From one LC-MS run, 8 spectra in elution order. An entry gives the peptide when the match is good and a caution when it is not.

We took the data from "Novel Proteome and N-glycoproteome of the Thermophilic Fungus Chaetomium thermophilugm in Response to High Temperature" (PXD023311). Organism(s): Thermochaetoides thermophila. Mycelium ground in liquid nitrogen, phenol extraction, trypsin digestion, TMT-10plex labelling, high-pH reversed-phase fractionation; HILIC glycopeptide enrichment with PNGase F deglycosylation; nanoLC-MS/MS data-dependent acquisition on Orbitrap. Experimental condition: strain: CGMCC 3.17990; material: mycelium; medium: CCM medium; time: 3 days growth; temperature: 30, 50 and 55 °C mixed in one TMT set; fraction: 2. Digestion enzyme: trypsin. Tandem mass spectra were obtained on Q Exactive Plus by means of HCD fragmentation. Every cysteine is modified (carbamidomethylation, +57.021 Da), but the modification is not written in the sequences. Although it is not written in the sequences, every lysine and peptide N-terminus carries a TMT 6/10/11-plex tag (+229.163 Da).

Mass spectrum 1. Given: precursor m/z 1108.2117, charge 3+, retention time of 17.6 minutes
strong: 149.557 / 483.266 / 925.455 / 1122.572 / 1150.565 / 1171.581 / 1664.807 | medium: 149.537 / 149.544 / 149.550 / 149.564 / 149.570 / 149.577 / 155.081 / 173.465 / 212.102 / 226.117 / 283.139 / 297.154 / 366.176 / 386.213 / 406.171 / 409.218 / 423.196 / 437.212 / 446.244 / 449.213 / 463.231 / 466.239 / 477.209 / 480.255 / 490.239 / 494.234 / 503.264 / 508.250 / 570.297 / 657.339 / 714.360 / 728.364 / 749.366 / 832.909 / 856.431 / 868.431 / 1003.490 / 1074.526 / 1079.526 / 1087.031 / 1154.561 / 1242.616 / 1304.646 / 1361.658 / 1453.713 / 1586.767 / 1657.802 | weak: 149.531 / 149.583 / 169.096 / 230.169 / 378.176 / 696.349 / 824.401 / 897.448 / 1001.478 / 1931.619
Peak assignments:
m/z 386.213: y4
m/z 483.266: y5
m/z 570.297: y6
m/z 728.364: y8
m/z 856.431: y9
m/z 1003.490: y10
m/z 1074.526: y11
m/z 1171.581: y12
m/z 1242.616: y13
m/z 1453.713: y15
m/z 1664.807: y18
m/z 832.909: y18++
m/z 446.244: b2
m/z 503.264: b3
m/z 657.339: b5
m/z 714.360: b6
m/z 868.431: b8
m/z 925.455: b9
m/z 1079.526: b11
m/z 1150.565: b12
m/z 1304.646: b14
m/z 1361.658: b15
m/z 1586.767: b18
m/z 1657.802: b19
m/z 466.239: y5-NH3
m/z 1154.561: y12-NH3
m/z 824.401: y18-NH3++
m/z 696.349: b6-H2O
m/z 1122.572: a12
m/z 155.081: internal GP
m/z 169.096: internal AP
m/z 212.102: internal PN
m/z 226.117: internal PGA
m/z 283.139: internal PNA
m/z 297.154: internal PGAA
m/z 366.176: internal PGGPG
m/z 423.196: internal PGGPN
m/z 437.212: internal PGGPGA
m/z 494.234: internal PGGPNA
m/z 230.169: whole tag
Leading candidate: TDGPGGPGGPGAPGGPGAAPGGPNAPAFQGTSPPGGR with an M+1 precursor [almost certain]
Share of listed intensity explained: 73%
Species: Chaetomium thermophilum

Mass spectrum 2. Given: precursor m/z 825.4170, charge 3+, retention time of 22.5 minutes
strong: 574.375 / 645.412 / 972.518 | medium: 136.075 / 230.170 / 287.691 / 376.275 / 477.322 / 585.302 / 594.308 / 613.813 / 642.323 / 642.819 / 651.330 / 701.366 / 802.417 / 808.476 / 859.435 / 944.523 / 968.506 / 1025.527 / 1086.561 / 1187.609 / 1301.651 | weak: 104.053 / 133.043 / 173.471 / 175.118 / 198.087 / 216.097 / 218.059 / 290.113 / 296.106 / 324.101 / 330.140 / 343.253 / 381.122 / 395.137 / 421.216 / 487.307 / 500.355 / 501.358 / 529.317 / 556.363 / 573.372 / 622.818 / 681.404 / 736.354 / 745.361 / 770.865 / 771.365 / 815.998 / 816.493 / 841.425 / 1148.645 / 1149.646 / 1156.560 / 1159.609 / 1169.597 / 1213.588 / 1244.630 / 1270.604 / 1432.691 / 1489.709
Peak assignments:
m/z 376.275: y1
m/z 477.322: y2
m/z 574.375: y3
m/z 287.691: y3++
m/z 645.412: y4
m/z 808.476: y5
m/z 968.506: y6
m/z 1025.527: y7
m/z 343.253: b1
m/z 529.317: b3
m/z 701.366: b5
m/z 802.417: b6
m/z 859.435: b7
m/z 972.518: b8
m/z 1086.561: b9
m/z 1187.609: b10
m/z 1244.630: b11
m/z 1301.651: b12
m/z 556.363: y3-H2O
m/z 841.425: b7-H2O
m/z 1169.597: b10-H2O
m/z 944.523: a8
m/z 1159.609: a10
m/z 198.087: internal NT-H2O
m/z 216.097: internal NT
m/z 218.059: internal GC
m/z 296.106: internal CY-CO
m/z 324.101: internal CY
m/z 330.140: internal NTGG
m/z 381.122: internal GCY
m/z 395.137: internal CYA
m/z 104.053: imm M
m/z 133.043: imm C(cam)
m/z 136.075: imm Y
m/z 230.170: whole tag
Leading candidate: IGEGDTGLNTGGM[Oxidation]GCYAPTK with an M+1 precursor [highly likely]
Share of listed intensity explained: 78%
Species: Chaetomium thermophilum

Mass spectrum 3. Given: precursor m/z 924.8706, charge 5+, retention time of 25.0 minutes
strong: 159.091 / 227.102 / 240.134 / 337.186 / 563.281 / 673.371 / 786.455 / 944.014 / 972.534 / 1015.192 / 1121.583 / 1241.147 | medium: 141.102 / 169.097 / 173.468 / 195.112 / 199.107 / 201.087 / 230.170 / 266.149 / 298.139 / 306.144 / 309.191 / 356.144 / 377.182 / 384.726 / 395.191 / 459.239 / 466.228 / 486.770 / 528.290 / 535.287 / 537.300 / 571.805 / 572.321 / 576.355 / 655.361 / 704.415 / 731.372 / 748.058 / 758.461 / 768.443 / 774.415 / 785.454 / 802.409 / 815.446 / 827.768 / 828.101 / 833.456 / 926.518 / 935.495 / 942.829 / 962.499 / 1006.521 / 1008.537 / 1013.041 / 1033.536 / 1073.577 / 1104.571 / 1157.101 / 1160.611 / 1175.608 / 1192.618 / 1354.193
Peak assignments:
m/z 576.355: y3
m/z 704.415: y4
m/z 833.456: y5
m/z 962.499: y6
m/z 1033.536: y7
m/z 1104.571: y8
m/z 1175.608: y9
m/z 944.014: y13++
m/z 1008.537: y14++
m/z 1121.583: y16++
m/z 748.058: y16+++
m/z 1157.101: y17++
m/z 1192.618: y18++
m/z 1241.147: y19++
m/z 827.768: y19+++
m/z 1354.193: y21++
m/z 1015.192: y25+++
m/z 459.239: b2
m/z 572.321: b3
m/z 673.371: b4
m/z 786.455: b5
m/z 972.534: b6
m/z 1073.577: b7
m/z 1160.611: b8
m/z 201.087: y2-H2O
m/z 815.446: y5-H2O
m/z 935.495: y13-NH3++
m/z 655.361: b4-H2O
m/z 768.443: b5-H2O
m/z 758.461: a5
m/z 141.102: internal PA-CO
m/z 169.097: internal PA
m/z 195.112: internal PP
m/z 199.107: internal EP-CO
m/z 227.102: internal EP
m/z 240.134: internal PAA
m/z 266.149: internal PPA
m/z 298.139: internal AEP
m/z 337.186: internal PPAA
m/z 356.144: internal PEE
m/z 395.191: internal AEPP
m/z 466.228: internal PAAPE
m/z 563.281: internal PPAAPE
m/z 159.091: imm W
m/z 230.170: whole tag
m/z 828.101: y19+++ isotope
Leading candidate: DNLTLWTSSEAEPPAAPEPAAPEEPKQEAAAEEQKAE with an M+1 precursor [almost certain]
Share of listed intensity explained: 86%
Species: Chaetomium thermophilum

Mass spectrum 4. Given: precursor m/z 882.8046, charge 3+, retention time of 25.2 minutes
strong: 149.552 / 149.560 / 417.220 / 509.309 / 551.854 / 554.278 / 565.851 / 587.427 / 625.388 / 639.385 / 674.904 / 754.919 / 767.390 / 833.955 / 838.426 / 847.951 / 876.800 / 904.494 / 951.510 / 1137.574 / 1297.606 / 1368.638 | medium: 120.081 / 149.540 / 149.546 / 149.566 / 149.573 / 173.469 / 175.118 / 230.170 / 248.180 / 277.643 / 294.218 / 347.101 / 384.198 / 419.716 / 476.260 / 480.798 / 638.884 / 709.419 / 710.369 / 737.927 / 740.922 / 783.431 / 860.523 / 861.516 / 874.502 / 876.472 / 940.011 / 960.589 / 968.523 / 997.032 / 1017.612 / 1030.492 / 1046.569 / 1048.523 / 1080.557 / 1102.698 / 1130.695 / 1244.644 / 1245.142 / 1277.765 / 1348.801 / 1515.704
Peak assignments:
m/z 175.118: y1
m/z 417.220: y4
m/z 554.278: y5
m/z 277.643: y5++
m/z 710.369: y7
m/z 767.390: y8
m/z 384.198: y8++
m/z 838.426: y9
m/z 419.716: y9++
m/z 951.510: y10
m/z 476.260: y10++
m/z 1080.557: y11
m/z 1137.574: y12
m/z 1297.606: y13
m/z 1368.638: y14
m/z 1515.704: y15
m/z 587.427: b1
m/z 294.218: b1++
m/z 960.589: b4
m/z 480.798: b4++
m/z 1017.612: b5
m/z 509.309: b5++
m/z 1130.695: b6
m/z 565.851: b6++
m/z 1277.765: b7
m/z 639.385: b7++
m/z 1348.801: b8
m/z 674.904: b8++
m/z 754.919: b9++
m/z 783.431: b10++
m/z 847.951: b11++
m/z 904.494: b12++
m/z 940.011: b13++
m/z 968.523: b14++
m/z 997.032: b15++
m/z 1046.569: b16++
m/z 1102.698: a6
m/z 876.472: p-H2O+++
m/z 876.800: p-NH3+++
m/z 347.101: internal CGE
m/z 120.081: imm F
m/z 230.170: whole tag
Leading candidate: KPFEGLFACGELAGGVHGANR with an M+1 precursor [almost certain]
Share of listed intensity explained: 76%
Species: Chaetomium thermophilum

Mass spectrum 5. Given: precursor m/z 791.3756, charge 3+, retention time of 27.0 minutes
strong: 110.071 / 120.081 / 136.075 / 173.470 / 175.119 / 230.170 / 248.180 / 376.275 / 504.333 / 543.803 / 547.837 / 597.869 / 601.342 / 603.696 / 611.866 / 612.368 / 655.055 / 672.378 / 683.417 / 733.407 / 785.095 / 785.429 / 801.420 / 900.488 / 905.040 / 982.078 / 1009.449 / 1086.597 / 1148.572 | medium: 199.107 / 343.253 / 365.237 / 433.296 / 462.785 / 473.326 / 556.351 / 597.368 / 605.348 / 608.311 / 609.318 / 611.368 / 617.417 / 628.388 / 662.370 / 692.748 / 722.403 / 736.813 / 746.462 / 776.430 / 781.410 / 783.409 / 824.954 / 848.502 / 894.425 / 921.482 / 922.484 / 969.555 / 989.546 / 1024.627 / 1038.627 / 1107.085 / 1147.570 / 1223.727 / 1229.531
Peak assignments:
m/z 175.119: y1
m/z 601.342: y6
m/z 672.378: y7
m/z 801.420: y8
m/z 900.488: y9
m/z 343.253: b1
m/z 605.348: b3
m/z 662.370: b4
m/z 733.407: b5
m/z 783.409: y8-H2O
m/z 120.081: imm F
m/z 136.075: imm Y
m/z 230.170: whole tag
Leading candidate: LFDGACDYGNEVEAGQGIAR with an M+1 precursor [more likely than not] or LFDGACDYGN[Deamidated]EVEAGQGIAR [less likely]
Deamidation and a 13C precursor both add about 1 Da.
Species: Chaetomium thermophilum

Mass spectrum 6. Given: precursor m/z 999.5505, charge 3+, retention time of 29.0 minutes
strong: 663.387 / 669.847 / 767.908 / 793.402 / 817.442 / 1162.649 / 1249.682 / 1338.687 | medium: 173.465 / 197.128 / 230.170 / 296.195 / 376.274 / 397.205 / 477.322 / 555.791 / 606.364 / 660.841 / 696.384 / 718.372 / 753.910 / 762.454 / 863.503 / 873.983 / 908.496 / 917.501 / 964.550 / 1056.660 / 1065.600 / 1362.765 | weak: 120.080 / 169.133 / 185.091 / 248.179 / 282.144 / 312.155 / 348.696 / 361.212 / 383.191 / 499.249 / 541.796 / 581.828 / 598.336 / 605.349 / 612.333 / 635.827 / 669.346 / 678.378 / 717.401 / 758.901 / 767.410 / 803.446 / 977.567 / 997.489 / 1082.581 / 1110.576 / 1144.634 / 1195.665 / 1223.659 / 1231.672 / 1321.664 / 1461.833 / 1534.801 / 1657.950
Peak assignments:
m/z 376.274: y1
m/z 477.322: y2
m/z 606.364: y3
m/z 663.387: y4
m/z 762.454: y5
m/z 863.503: y6
m/z 964.550: y7
m/z 1065.600: y8
m/z 1162.649: y9
m/z 581.828: y9++
m/z 1249.682: y10
m/z 1362.765: y11
m/z 1461.833: y12
m/z 1657.950: y14
m/z 678.378: b3
m/z 793.402: b4
m/z 397.205: b4++
m/z 997.489: b6
m/z 499.249: b6++
m/z 1110.576: b7
m/z 555.791: b7++
m/z 1223.659: b8
m/z 612.333: b8++
m/z 1338.687: b9
m/z 669.847: b9++
m/z 718.372: b10++
m/z 1534.801: b11
m/z 767.908: b11++
m/z 817.442: b12++
m/z 873.983: b13++
m/z 917.501: b14++
m/z 1144.634: y9-H2O
m/z 1231.672: y10-H2O
m/z 1321.664: b9-NH3
m/z 660.841: b9-H2O++
m/z 758.901: b11-H2O++
m/z 908.496: b14-H2O++
m/z 1082.581: a7
m/z 1195.665: a8
m/z 169.133: internal PV-CO
m/z 185.091: internal SP
m/z 197.128: internal PV
m/z 296.195: internal PVV
m/z 312.155: internal DPV
m/z 120.080: imm F
m/z 230.170: whole tag
Leading candidate: RYEN[Deamidated]GFILDPVVISPTTTVGETK with an M+1 precursor [highly likely]
Share of listed intensity explained: 89%
Species: Chaetomium thermophilum

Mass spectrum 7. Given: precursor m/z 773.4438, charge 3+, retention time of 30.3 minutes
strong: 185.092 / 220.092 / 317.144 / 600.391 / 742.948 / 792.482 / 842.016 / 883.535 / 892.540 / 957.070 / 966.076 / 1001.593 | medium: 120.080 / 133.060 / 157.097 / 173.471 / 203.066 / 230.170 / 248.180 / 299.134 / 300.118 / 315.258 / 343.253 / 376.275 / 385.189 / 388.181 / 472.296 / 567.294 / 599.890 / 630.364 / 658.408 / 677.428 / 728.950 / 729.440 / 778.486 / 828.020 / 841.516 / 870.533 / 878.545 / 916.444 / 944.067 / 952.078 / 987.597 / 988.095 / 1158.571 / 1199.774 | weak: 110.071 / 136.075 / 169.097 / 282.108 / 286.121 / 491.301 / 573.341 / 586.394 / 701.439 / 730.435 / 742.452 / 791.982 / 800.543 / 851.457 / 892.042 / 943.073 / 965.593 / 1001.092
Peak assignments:
m/z 133.060: y1
m/z 220.092: y2
m/z 317.144: y3
m/z 388.181: y4
m/z 343.253: b1
m/z 472.296: b2
m/z 573.341: b3
m/z 630.364: b4
m/z 729.440: b5
m/z 1199.774: b7
m/z 600.391: b7++
m/z 677.428: b9++
m/z 742.948: b10++
m/z 792.482: b11++
m/z 842.016: b12++
m/z 892.540: b13++
m/z 966.076: b14++
m/z 1001.593: b15++
m/z 203.066: y2-NH3
m/z 299.134: y3-H2O
m/z 300.118: y3-NH3
m/z 883.535: b13-H2O++
m/z 957.070: b14-H2O++
m/z 315.258: a1
m/z 701.439: a5
m/z 157.097: internal GV
m/z 169.097: internal AP
m/z 185.092: internal PS
m/z 286.121: internal PGM
m/z 385.189: internal PGMV
m/z 120.080: imm F
m/z 230.170: whole tag
Leading candidate: IETGVLKPGMVVTFAPSN [almost certain]
Share of listed intensity explained: 79%
Species: Chaetomium thermophilum
Termini: one end was not made by the enzyme

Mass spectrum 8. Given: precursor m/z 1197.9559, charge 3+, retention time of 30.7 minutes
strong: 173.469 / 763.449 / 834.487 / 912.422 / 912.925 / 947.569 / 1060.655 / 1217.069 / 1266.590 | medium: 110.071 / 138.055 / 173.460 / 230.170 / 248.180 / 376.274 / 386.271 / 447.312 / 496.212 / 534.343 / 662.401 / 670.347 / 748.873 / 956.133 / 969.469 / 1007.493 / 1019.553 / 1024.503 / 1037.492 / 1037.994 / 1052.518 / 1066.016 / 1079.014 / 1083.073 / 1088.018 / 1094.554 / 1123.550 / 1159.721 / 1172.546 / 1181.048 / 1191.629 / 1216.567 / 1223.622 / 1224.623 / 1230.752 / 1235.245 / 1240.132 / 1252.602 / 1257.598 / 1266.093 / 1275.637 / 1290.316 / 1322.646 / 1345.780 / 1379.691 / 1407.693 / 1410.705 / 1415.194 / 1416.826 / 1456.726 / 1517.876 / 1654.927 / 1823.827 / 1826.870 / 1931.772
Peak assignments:
m/z 376.274: y1
m/z 447.312: y2
m/z 534.343: y3
m/z 662.401: y5
m/z 763.449: y6
m/z 834.487: y7
m/z 947.569: y8
m/z 1060.655: y9
m/z 1159.721: y10
m/z 1230.752: y11
m/z 1345.780: y12
m/z 1416.826: y13
m/z 1517.876: y14
m/z 1654.927: y15
m/z 386.271: b1
m/z 1223.622: b8
m/z 748.873: b10++
m/z 1823.827: b13
m/z 912.422: b13++
m/z 1037.492: b15++
m/z 1088.018: b16++
m/z 1181.048: b18++
m/z 1216.567: b19++
m/z 1266.093: b20++
m/z 1322.646: b21++
m/z 1083.073: y20-NH3++
m/z 1240.132: y22-H2O++
m/z 1079.014: b16-H2O++
m/z 1172.546: b18-NH3++
m/z 1257.598: b20-NH3++
m/z 1456.726: b24-NH3++
m/z 110.071: imm H
m/z 230.170: whole tag
m/z 912.925: b13++ isotope
m/z 1037.994: b15++ isotope
m/z 1217.069: b19++ isotope
m/z 1224.623: b8 isotope
m/z 1266.590: b20++ isotope
Leading candidate: RPFEYATEWSPDDIHTADAVILATGASAK with an M+1 precursor [almost certain]
Share of listed intensity explained: 70%
Species: Chaetomium thermophilum